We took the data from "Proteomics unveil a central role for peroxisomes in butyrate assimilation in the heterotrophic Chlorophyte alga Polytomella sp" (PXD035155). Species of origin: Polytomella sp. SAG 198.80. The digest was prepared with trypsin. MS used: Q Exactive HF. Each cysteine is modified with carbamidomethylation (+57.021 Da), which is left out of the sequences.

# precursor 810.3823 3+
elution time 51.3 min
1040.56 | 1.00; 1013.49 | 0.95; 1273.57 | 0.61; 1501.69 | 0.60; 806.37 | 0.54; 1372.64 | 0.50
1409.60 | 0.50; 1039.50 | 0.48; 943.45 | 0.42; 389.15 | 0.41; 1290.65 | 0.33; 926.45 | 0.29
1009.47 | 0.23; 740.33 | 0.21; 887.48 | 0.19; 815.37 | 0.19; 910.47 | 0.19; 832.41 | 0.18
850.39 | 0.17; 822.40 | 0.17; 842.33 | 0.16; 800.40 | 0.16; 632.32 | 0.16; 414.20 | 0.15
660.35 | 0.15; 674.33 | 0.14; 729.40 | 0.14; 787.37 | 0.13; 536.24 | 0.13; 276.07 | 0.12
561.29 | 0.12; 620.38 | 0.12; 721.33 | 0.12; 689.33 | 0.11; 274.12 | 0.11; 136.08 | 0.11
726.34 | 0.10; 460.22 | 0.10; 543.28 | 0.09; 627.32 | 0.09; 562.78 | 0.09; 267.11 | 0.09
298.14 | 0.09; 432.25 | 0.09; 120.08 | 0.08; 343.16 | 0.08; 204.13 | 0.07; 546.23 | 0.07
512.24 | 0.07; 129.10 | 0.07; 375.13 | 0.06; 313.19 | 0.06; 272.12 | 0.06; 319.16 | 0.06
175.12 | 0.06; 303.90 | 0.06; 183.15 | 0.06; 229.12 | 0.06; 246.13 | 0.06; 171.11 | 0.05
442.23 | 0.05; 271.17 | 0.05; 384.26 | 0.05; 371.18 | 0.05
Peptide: LCDVGAAIQEVMESHEVELDGK
Assignment confidence: near certain
Modifications: only the fixed ones; Theoretical neutral mass: 2428.1250 Da; Error: +0.0 ppm; Backbone bonds with an ion: 13 of 21; Observed mass: 2428.125 Da; Residues the ladder does not order: L1-C2, V4-I8, M12-E13, H15-E16, G21-K22
What each peak is:
m/z 204.13: y2
m/z 319.16: y3
m/z 432.25: y4
m/z 561.29: y5
m/z 660.35: y6
m/z 926.45: y8
m/z 1013.49: y9
m/z 1273.57: y11
m/z 1372.64: y12
m/z 1501.69: y13
m/z 815.37: y14^2
m/z 274.12: b2
m/z 389.15: b3
m/z 800.40: b8
m/z 129.10: y1-H2O
m/z 543.28: y5-H2O
m/z 806.37: y14-H2O^2
m/z 1039.50: b10-H2O
m/z 246.13: a2
m/z 229.12: internal-EV
m/z 272.12: internal-DVG
m/z 276.07: internal-CD
m/z 313.19: internal-AIQ
m/z 343.16: internal-DVGA
m/z 375.13: internal-CDV
m/z 442.23: internal-AIQE